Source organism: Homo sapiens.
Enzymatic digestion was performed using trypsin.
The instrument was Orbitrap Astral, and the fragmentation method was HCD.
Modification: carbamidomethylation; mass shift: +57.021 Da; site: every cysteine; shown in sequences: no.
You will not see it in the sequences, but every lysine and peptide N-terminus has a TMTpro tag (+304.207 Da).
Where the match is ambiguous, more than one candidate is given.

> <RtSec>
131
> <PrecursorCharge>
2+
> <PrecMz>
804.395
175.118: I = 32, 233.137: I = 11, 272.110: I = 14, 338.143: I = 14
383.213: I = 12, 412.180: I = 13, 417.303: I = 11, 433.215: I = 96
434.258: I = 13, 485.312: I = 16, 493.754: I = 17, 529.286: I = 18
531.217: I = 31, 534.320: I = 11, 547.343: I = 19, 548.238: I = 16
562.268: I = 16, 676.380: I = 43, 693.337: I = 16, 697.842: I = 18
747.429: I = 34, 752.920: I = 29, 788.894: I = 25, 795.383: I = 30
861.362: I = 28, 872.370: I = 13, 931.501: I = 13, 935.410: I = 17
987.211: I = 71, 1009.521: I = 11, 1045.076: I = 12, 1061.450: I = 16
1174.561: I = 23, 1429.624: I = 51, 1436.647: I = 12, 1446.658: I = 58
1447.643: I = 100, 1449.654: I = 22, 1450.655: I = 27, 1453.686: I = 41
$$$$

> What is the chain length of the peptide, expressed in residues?
Number of residues: 12.

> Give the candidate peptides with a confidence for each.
{"ELEAPSEDNSGR": "almost certain"}

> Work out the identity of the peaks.
175.118 y_1+ | 433.215 y_4+ | 434.258 b_1+ | 531.217 y_5-NH3+ | 547.343 b_2+ | 548.238 y_5+ | 676.380 b_3+ | 747.429 b_4+ | 795.383 prec-H2O++ | 861.362 y_8+ | 931.501 b_6+ | 1061.450 y_10+

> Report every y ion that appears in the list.
y1, y4, y5, y8 and y10.

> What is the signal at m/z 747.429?
m/z 747.429: b_4+, the first 4 residues (ELEA), charge 1+.

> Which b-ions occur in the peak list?
b1, b2, b3, b4 and b6.

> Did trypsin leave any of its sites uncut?
No site was missed.